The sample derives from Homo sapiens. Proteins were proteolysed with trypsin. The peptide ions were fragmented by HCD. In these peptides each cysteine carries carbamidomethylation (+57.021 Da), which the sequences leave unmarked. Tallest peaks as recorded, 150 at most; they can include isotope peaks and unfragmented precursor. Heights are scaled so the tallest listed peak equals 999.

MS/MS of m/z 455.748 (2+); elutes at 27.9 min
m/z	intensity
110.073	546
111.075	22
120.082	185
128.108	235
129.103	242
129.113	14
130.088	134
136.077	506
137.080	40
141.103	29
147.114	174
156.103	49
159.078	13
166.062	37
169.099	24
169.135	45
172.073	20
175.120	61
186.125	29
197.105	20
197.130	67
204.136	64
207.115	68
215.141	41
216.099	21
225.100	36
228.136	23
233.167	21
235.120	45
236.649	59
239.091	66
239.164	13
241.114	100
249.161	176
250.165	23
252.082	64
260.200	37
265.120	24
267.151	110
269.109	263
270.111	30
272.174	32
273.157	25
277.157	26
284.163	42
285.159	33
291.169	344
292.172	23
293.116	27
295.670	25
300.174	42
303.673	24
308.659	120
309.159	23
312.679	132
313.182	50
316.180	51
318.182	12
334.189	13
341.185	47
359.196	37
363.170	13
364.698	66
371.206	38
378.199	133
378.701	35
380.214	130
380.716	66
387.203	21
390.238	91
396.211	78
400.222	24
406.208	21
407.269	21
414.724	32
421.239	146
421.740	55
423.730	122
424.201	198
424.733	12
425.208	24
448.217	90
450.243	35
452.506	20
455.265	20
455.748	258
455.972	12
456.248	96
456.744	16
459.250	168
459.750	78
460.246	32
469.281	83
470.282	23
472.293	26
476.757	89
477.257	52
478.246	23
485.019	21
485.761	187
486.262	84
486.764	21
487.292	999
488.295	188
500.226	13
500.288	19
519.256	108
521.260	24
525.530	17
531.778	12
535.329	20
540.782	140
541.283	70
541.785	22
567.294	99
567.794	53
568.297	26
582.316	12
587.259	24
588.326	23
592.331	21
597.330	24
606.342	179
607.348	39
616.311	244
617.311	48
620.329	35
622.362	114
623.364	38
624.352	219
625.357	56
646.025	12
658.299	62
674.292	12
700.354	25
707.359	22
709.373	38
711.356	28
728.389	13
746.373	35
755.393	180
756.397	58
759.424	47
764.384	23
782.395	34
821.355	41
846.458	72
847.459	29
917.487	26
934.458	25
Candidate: [Acetyl]-IMHPVSGK
Estimated confidence: 0.99
Calculated mass: 909.4742 Da
Bond coverage: 7 of 7
Organism: Homo sapiens
What each peak is: 110.073 [immonium H], 111.075 [immonium H isotope], 128.108 [a1], 129.103 [y1-H2O], 129.113 [a1 isotope], 130.088 [y1-NH3], 147.114 [y1], 156.103 [b1], 169.135 [int(PV-CO)], 186.125 [y2-H2O], 197.130 [int(PV)], 204.136 [y2], 235.120 [int(HP)], 241.114 [int(MH-CO)], 269.109 [int(MH)], 270.111 [int(MH) isotope], 273.157 [y3-H2O], 284.163 [int(PVS)], 291.169 [y3], 292.172 [y3 isotope], 303.673 [y6-H2O 2+], 312.679 [y6 2+], 313.182 [y6 2+ isotope], 334.189 [int(HPV)], 341.185 [int(PVSG)], 378.199 [y7 2+], 378.701 [y7 2+ isotope], 390.238 [y4], 396.211 [a3], 424.201 [b3], 425.208 [b3 isotope], 455.748 [precursor 2+], 456.248 [precursor 2+ isotope], 469.281 [y5-H2O], 470.282 [y5-H2O isotope], 487.292 [y5], 488.295 [y5 isotope], 521.260 [b4], 592.331 [a5], 606.342 [y6-H2O], 607.348 [y6-H2O isotope], 620.329 [b5], 624.352 [y6], 625.357 [y6 isotope], 707.359 [b6], 746.373 [b7-H2O], 755.393 [y7], 756.397 [y7 isotope], 764.384 [b7]